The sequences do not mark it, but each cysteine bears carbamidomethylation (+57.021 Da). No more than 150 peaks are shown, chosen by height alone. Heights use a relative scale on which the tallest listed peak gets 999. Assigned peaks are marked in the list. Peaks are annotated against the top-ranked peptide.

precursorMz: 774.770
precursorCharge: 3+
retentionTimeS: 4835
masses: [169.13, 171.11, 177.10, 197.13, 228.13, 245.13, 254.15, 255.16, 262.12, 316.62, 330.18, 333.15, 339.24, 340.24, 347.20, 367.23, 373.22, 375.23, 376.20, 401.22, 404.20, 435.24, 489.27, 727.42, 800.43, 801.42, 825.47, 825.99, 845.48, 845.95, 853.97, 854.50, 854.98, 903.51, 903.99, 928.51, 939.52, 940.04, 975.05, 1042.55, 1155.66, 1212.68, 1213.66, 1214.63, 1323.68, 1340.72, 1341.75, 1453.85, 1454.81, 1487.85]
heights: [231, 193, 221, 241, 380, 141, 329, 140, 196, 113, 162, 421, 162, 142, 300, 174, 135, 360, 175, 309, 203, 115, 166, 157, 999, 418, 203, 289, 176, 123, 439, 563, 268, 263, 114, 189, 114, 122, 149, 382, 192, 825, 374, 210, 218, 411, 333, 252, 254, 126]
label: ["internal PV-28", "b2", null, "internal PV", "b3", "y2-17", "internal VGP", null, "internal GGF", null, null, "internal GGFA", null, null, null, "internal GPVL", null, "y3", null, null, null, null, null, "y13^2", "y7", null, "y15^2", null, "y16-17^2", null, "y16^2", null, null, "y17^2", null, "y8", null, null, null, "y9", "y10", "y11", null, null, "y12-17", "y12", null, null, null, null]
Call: LGGFAAVGPVLQGLNKPVNDLSR - 99%
Modifications: none | Calculated mass: 2321.2856 Da | Explained intensity: 54% | Bonds covered: 13 of 22 | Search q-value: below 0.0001 | Protein's organism: Streptococcus pneumoniae | Order taken from the database: L1-G2, F4-A6, P9-V10, P17-D20, L21-R23

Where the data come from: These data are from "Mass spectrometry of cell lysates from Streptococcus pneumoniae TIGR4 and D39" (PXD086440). Species in the dataset: Streptococcus pneumoniae TIGR4 and Streptococcus pneumoniae D39. Filtered lysates separated on Superdex 75 SEC; fractions 4-5 concentrated (10 kDa cutoff), run on 12% SDS-PAGE, Coomassie-stained bands excised and trypsin-digested; LC-MS/MS on Q Exactive HF. Experimental condition: strain: D39; genotype: wild type; material: cell lysate; extract: size-exclusion fractions 4-5, >10 kDa, SDS-PAGE band. Proteolysis: trypsin. Recorded on Q Exactive HF.